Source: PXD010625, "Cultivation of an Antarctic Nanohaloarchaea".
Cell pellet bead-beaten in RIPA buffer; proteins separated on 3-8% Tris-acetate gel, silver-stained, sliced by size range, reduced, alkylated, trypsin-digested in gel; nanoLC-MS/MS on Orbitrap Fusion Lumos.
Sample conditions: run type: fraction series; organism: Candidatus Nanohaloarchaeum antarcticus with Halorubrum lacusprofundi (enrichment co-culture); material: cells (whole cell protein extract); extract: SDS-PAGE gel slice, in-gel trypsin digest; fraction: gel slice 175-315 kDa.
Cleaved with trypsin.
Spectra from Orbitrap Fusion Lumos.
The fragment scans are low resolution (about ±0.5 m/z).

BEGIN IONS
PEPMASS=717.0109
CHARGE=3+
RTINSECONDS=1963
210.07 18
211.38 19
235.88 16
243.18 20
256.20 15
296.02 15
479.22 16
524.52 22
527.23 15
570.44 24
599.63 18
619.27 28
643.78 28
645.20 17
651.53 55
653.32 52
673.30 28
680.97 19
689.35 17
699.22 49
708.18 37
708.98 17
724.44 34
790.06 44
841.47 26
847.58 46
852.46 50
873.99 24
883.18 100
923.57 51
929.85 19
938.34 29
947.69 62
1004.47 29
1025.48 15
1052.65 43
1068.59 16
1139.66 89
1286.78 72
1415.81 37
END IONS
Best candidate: AALEADYEFSEAQAEHIVR
Chance of being right: 0.99
Not ruled out: none in contention
Molecular formula: C94H141N25O33 | Precursor mass error: -0.7 ppm | Matched intensity: 67% | Bond coverage: 14 of 18
Fragment matches: b3+ (256.20) | y4+ (524.52) | y9++ or y13+++ (527.23) | y10++ (570.44) | y11++ (643.78) | y5+ (653.32) | y12++ (708.18) | y6+ (724.44) | y13++ (790.06) | y14++ (847.58) | y7+ (852.46) | y15++ (883.18) | y8+ (923.57) | b17-H2O++ or b17-NH3++ (929.85) | b17++ or y16-H2O++ (938.34) | y16++ (947.69) | y17++ (1004.47) | y9+ (1052.65) | y10+ (1139.66) | y11+ (1286.78) | y12+ (1415.81)